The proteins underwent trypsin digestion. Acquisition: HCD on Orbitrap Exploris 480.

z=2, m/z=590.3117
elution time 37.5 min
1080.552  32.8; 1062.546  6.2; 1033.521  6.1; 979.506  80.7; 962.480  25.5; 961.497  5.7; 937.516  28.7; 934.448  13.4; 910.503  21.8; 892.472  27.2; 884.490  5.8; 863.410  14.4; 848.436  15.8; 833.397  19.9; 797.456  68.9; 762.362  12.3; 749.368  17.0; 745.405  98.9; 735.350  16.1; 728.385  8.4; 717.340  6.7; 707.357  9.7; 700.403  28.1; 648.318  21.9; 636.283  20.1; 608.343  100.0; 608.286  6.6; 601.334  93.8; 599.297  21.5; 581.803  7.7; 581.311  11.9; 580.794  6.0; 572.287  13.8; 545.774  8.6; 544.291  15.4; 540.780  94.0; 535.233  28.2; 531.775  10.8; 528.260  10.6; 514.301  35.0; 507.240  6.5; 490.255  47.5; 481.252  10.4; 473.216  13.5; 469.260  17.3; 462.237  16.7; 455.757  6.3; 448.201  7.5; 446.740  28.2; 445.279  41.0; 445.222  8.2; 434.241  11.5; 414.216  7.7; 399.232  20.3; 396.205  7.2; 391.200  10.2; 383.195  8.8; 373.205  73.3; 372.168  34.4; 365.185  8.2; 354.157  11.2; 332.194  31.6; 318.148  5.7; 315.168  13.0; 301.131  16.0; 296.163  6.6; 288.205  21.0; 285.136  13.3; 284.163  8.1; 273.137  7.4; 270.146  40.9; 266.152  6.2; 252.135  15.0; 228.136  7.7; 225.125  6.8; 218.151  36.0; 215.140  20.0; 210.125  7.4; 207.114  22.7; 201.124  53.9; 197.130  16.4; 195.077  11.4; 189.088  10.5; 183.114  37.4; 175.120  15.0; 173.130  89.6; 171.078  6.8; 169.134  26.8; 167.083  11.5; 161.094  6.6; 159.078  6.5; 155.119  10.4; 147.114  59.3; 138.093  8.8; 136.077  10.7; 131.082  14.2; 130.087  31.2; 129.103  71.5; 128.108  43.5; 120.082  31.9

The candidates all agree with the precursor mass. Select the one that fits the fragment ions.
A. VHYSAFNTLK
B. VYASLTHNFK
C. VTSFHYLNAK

Final answer: C, VTSFHYLNAK. For the b and y ions, the match counts are 4 for A, 4 for B and 19 for C.

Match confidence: high
Ion assignments:
120.082,Imm-F
129.103,y1-18
130.087,y1-17
136.077,Imm-Y
147.114,y1
161.094,int. TS-28
171.078,int. TS-18
173.130,a2
183.114,b2-18
189.088,int. TS
201.124,b2
218.151,y2
228.136,int. LN
270.146,b3-18
273.137,int. HY-28
285.136,int. FH
296.163,y5-17^2
301.131,int. HY
315.168,y3-17
332.194,y3
354.157,int. SFH-18
372.168,int. SFH
373.205,y6^2
391.200,int. YLN
414.216,int. HYL
445.279,y4
446.740,y7^2
448.201,int. FHY
462.237,int. YLNA
473.216,int. TSFH
481.252,y8-18^2
490.255,y8^2
528.260,int. HYLN
531.775,y9-18^2
535.233,int. SFHY
540.780,y9^2
544.291,a5
572.287,b5
581.311,precursor-18^2
581.803,precursor-17^2
608.343,y5
707.357,a6
717.340,b6-18
735.350,b6
745.405,y6
848.436,b7
892.472,y7
961.497,y8-18
962.480,b8
979.506,y8
1033.521,b9
1062.546,y9-18
1080.552,y9